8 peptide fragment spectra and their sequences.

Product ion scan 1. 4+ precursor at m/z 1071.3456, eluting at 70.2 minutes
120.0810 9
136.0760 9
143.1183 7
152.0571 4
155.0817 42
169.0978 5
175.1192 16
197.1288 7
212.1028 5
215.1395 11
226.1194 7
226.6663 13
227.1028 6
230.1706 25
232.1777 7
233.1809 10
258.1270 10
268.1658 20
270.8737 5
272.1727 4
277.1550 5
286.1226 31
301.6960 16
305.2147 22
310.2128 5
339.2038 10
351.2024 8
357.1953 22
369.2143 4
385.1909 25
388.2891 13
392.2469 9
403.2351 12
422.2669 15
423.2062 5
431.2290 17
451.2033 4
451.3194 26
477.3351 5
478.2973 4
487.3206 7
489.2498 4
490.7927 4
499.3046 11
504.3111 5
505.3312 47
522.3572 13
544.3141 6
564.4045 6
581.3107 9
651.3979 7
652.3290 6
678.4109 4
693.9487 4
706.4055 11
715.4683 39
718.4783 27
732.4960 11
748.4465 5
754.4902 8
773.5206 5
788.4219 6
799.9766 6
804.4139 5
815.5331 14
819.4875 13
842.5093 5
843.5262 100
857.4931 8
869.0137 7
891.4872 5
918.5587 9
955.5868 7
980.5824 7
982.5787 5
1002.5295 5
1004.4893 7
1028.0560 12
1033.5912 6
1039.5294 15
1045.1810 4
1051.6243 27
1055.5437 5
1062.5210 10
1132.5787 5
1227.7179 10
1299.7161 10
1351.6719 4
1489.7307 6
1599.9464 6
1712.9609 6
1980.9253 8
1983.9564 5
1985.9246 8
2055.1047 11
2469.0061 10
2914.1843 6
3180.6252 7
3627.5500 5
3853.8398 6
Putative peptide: (+304.21)-SLPLQPGMVITIEPGIYIPEDDK(+304.21)DAPEK(+304.21)FR at M+1
Assignment confidence: 0.90
Modifications: a TMTpro tag on the N-terminus, a TMTpro tag on K23 and a TMTpro tag on K28
Intensity explained: 44%
Fragment annotation:
175.1192  y1
754.4902  y3
980.5824  y5
490.7927  y5 2+
1051.6243  y6
799.9766  y8 2+
857.4931  y9 2+
2055.1047  y12
1028.0560  y12 2+
1299.7161  y17 2+
392.2469  b1
505.3312  b2
715.4683  b4
843.5262  b5
1227.7179  b9
487.3206  b2-H2O
477.3351  a2
815.5331  a5
268.1658  int. PGI
286.1226  int. PGM
339.2038  int. PLQ
385.1909  int. PGMV
431.2290  int. PGIY
544.3141  int. PGIYI
1004.4893  int. PEDDK(+304.21)D
120.0810  immonium F
136.0760  immonium Y
305.2147  cleaved tag

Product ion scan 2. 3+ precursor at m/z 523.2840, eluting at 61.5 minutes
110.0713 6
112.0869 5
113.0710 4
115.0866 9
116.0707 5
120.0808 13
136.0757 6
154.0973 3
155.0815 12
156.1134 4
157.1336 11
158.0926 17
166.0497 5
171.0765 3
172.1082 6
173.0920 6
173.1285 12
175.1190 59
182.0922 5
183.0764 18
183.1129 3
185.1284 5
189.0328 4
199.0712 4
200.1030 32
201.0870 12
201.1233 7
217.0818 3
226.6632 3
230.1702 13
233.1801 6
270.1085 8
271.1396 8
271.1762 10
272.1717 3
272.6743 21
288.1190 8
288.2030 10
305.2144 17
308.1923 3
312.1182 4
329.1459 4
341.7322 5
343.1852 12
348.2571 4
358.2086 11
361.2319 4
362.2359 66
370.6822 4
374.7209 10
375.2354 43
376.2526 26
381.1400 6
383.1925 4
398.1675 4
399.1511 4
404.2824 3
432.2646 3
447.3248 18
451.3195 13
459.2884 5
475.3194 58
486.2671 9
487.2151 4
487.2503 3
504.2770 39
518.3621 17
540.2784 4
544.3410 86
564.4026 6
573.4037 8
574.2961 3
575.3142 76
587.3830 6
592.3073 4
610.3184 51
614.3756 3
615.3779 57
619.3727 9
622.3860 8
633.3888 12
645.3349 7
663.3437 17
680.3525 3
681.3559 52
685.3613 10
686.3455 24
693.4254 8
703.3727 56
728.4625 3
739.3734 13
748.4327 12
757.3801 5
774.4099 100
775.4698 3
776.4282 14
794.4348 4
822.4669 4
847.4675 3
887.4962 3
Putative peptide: (+304.21)-GLC(+31.99)AIAQAESLR
Assignment confidence: 0.90
Modifications: a TMTpro tag on the N-terminus and dioxidation on C3
Intensity explained: 65%
Fragment annotation:
175.1190  y1
288.2030  y2
375.2354  y3
504.2770  y4
575.3142  y5
703.3727  y6
774.4099  y7
887.4962  y8
362.2359  b1
475.3194  b2
610.3184  b3
681.3559  b4
794.4348  b5
158.0926  y1-NH3
271.1762  y2-NH3
358.2086  y3-NH3
486.2671  y4-H2O
487.2503  y4-NH3
685.3613  y6-H2O
686.3455  y6-NH3
343.1852  y6-H2O 2+
757.3801  y7-NH3
592.3073  b3-H2O
663.3437  b4-H2O
776.4282  b5-H2O
847.4675  b6-H2O
447.3248  a2
157.1336  int. AI-CO
172.1082  int. AQ-CO
173.0920  int. AE-CO
173.1285  int. SL-CO
183.0764  int. AE-H2O
183.1129  int. SL-H2O
185.1284  int. AI
199.0712  int. ES-H2O
200.1030  int. AQ
201.0870  int. AE
201.1233  int. SL
217.0818  int. ES
270.1085  int. AES-H2O
271.1396  int. AQA
288.1190  int. AES
329.1459  int. QAE
112.0869  immonium R-NH3
305.2144  cleaved tag

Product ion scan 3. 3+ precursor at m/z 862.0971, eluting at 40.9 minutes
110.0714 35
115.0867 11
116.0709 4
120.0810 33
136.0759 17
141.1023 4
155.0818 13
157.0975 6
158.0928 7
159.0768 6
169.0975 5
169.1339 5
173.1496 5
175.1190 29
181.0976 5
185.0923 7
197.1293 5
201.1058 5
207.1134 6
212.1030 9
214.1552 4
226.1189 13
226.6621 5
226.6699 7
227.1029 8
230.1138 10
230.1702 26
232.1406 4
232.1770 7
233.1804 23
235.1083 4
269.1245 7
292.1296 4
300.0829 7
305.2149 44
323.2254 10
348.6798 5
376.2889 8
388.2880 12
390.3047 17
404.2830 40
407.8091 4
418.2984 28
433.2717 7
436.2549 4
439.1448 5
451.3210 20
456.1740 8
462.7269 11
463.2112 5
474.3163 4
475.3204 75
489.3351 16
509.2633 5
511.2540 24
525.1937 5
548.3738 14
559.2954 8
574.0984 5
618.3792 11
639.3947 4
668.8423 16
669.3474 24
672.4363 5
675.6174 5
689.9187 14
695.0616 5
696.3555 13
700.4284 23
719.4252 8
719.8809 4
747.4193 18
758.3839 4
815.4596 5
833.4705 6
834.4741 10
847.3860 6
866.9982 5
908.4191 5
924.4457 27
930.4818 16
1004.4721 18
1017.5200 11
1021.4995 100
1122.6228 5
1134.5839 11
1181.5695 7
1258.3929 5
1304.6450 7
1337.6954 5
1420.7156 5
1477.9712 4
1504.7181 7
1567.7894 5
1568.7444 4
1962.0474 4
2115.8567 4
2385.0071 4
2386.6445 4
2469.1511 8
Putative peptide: (+304.21)-VAPQN(+0.98)DSFGTQLPPMHQQQR
Assignment confidence: 0.98
Modifications: a TMTpro tag on the N-terminus and deamidation on N5
Intensity explained: 54%
Fragment annotation:
175.1190  y1
559.2954  y4
696.3555  y5
348.6798  y5 2+
924.4457  y7
462.7269  y7 2+
1021.4995  y8
511.2540  y8 2+
1134.5839  y9
1420.7156  y12
1567.7894  y13
404.2830  b1
475.3204  b2
700.4284  b4
815.4596  b5
930.4818  b6
1017.5200  b7
158.0928  y1-NH3
1004.4721  y8-NH3
1304.6450  b10-H2O
376.2889  a1
672.4363  a4
141.1023  int. AP-CO
159.0768  int. GT
169.0975  int. AP
207.1134  int. SF-CO
212.1030  int. TQ-H2O
226.1189  int. PQ
230.1138  int. TQ
235.1083  int. SF
292.1296  int. SFG
436.2549  int. QLPP
456.1740  int. PQN(+0.98)D
463.2112  int. PPMH
110.0714  immonium H
120.0810  immonium F
305.2149  cleaved tag

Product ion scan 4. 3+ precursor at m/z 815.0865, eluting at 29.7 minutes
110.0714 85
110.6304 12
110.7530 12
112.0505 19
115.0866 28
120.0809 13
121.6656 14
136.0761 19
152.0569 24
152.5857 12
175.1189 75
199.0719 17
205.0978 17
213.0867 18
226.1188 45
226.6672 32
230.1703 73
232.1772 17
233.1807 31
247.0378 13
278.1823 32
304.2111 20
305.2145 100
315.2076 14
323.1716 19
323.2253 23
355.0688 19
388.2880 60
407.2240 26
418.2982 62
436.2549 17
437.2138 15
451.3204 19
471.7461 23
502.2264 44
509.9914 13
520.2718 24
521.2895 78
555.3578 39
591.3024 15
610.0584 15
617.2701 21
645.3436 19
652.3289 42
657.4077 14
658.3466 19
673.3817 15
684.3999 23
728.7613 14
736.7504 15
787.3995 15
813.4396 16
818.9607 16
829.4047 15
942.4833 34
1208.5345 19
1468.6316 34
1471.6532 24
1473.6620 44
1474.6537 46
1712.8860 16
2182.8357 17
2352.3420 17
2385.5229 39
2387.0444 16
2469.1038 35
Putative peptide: (+304.21)-LHEEEPPQNMK(+304.21)PQSGN
Assignment confidence: 0.85
Modifications: a TMTpro tag on the N-terminus and a TMTpro tag on K11
Intensity explained: 29%
Fragment annotation:
502.2264  y5
418.2982  b1
555.3578  b2
278.1823  b2 2+
684.3999  b3
813.4396  b4
407.2240  b4 2+
942.4833  b5
471.7461  b5 2+
520.2718  b6 2+
323.1716  int. PPQ
437.2138  int. PPQN
110.0714  immonium H
305.2145  cleaved tag

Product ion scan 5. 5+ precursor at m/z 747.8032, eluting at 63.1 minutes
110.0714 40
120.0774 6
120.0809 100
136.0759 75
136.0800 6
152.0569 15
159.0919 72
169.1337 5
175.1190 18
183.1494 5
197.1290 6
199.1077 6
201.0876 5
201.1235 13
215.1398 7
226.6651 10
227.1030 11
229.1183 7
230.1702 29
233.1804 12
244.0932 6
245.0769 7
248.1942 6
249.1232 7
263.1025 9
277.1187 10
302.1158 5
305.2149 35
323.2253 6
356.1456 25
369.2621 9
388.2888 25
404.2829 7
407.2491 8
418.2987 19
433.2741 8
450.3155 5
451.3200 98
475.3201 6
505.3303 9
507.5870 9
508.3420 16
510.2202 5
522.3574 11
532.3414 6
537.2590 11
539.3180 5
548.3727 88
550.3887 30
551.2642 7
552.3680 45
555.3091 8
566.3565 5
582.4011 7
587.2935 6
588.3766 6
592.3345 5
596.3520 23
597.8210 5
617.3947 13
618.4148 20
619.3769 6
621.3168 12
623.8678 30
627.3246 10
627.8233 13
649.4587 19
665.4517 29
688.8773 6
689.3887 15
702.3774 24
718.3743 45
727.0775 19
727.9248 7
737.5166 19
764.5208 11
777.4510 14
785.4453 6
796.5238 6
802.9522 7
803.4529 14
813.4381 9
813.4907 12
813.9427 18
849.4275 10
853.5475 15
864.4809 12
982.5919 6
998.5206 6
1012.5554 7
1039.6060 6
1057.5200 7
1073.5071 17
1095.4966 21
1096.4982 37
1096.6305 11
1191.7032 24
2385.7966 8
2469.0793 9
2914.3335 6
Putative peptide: (+304.21)-K(+304.21)PPEADMNIFEDIGDYVPSTTK(+304.21)TPR at M+1
Assignment confidence: 0.90
Modifications: a TMTpro tag on the N-terminus, a TMTpro tag on K1 and a TMTpro tag on K22
Intensity explained: 25%
Fragment annotation:
175.1190  y1
1191.7032  y8
596.3520  y8 2+
813.4381  y12 2+
737.5166  b1
369.2621  b1 2+
566.3565  b5 2+
623.8678  b6 2+
689.3887  b7 2+
802.9522  b9 2+
998.5206  b12 2+
539.3180  y7-NH3 2+
510.2202  int. PPEAD
120.0809  immonium F
136.0759  immonium Y
305.2149  cleaved tag
803.4529  b9 2+ M+1
813.9427  y12 2+ M+1

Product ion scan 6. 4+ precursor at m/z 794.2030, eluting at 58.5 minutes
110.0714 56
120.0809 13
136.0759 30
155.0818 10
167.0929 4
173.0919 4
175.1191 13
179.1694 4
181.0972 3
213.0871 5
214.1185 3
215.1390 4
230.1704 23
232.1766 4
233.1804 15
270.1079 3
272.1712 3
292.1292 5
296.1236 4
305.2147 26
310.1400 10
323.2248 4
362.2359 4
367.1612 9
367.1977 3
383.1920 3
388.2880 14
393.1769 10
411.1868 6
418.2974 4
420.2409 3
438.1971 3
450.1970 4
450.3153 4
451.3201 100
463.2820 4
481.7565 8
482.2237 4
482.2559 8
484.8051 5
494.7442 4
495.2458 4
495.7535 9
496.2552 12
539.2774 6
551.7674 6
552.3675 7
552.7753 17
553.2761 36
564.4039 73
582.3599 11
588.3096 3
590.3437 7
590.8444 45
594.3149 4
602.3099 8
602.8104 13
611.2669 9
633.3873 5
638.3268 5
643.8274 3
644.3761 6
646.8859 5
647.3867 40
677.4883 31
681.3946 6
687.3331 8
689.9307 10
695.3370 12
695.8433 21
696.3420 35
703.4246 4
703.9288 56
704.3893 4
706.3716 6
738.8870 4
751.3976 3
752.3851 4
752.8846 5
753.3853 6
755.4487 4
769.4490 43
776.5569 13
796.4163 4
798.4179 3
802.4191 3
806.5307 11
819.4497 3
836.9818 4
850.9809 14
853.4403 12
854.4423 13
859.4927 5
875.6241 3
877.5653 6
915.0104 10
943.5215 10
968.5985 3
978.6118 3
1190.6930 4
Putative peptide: (+304.21)-GSK(+304.21)SPDLLMYQGPPDTAEIIK(+304.21) at M+1
Assignment confidence: 0.99
Modifications: a TMTpro tag on the N-terminus, a TMTpro tag on K3 and a TMTpro tag on K21
Intensity explained: 50%
Fragment annotation:
451.3201  y1
564.4039  y2
677.4883  y3
806.5307  y4
877.5653  y5
978.6118  y6
1190.6930  y8
644.3761  y9 2+
362.2359  b1
968.5985  b4
484.8051  b4 2+
590.8444  b6 2+
647.3867  b7 2+
703.9288  b8 2+
769.4490  b9 2+
850.9809  b10 2+
915.0104  b11 2+
943.5215  b12 2+
155.0818  int. GP
173.0919  int. TA
213.0871  int. PD
292.1292  int. YQ
310.1400  int. PPD
367.1612  int. GPPD
411.1868  int. PPDT
482.2237  int. PPDTA
611.2669  int. PPDTAE
136.0759  immonium Y
305.2147  cleaved tag

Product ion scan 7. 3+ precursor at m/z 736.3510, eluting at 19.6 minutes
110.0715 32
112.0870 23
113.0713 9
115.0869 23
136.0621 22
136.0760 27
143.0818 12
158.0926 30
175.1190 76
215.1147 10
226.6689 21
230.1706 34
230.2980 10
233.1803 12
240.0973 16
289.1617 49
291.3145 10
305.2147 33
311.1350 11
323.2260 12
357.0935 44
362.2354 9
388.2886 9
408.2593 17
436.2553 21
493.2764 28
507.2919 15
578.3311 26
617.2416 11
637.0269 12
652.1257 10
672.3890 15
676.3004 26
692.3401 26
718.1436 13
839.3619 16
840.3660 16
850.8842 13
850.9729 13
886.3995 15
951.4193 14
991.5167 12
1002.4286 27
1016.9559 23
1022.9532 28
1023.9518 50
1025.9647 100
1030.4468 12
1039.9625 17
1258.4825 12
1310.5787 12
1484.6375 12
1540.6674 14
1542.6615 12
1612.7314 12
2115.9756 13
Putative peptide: (+304.21)-MAAAGGGGGGGRYYGGGSEGGR at M+1
Assignment confidence: 0.90
Modifications: a TMTpro tag on the N-terminus
Intensity explained: 34%
Fragment annotation:
175.1190  y1
289.1617  y3
676.3004  y8
839.3619  y9
1002.4286  y10
436.2553  b1
507.2919  b2
578.3311  b3
158.0926  y1-NH3
215.1147  y2-NH3
408.2593  a1
112.0870  immonium R-NH3
136.0760  immonium Y
305.2147  cleaved tag
840.3660  y9 M+1

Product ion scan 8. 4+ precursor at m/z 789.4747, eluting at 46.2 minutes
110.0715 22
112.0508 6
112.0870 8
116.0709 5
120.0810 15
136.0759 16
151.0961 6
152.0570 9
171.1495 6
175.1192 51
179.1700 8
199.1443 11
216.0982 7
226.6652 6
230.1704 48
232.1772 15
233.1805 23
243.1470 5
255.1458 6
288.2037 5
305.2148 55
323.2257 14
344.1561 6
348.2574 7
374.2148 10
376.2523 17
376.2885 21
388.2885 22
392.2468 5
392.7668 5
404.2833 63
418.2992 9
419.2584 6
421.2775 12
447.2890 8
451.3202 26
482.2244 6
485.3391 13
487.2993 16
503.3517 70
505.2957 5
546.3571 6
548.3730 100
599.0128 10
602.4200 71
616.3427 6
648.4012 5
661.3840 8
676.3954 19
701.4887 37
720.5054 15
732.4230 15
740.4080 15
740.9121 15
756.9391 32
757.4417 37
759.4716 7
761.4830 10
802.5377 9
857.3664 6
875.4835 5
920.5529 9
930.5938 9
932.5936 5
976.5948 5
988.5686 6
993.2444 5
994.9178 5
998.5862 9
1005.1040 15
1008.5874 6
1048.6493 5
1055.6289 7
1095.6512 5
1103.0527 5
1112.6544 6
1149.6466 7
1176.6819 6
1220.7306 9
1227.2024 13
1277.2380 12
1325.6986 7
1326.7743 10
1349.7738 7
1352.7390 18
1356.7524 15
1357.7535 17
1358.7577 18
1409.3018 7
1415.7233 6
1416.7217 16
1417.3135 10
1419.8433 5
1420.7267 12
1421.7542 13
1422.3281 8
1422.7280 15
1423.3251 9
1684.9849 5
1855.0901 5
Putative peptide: (+304.21)-VVVVTGANTGIGK(+304.21)ETAK(+304.21)ELAQR at M+1
Assignment confidence: 0.99
Modifications: a TMTpro tag on the N-terminus, a TMTpro tag on K13 and a TMTpro tag on K17
Intensity explained: 36%
Fragment annotation:
175.1192  y1
374.2148  y3
487.2993  y4
616.3427  y5
1048.6493  y6
1220.7306  y8
1349.7738  y9
976.5948  y12 2+
1005.1040  y13 2+
1055.6289  y14 2+
1112.6544  y15 2+
1176.6819  y17 2+
1227.2024  y18 2+
404.2833  b1
503.3517  b2
602.4200  b3
701.4887  b4
802.5377  b5
930.5938  b7
485.3391  b2-H2O
376.2885  a1
344.1561  int. TGAN
112.0870  immonium R-NH3
305.2148  cleaved tag

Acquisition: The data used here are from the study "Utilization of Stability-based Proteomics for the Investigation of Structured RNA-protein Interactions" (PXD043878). Origin (species): Homo sapiens. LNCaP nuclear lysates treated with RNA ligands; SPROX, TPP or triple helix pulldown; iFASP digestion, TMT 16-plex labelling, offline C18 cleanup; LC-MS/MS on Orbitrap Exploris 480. Digestion: trypsin. MS2 spectra: HCD, acquired on Orbitrap Exploris 480.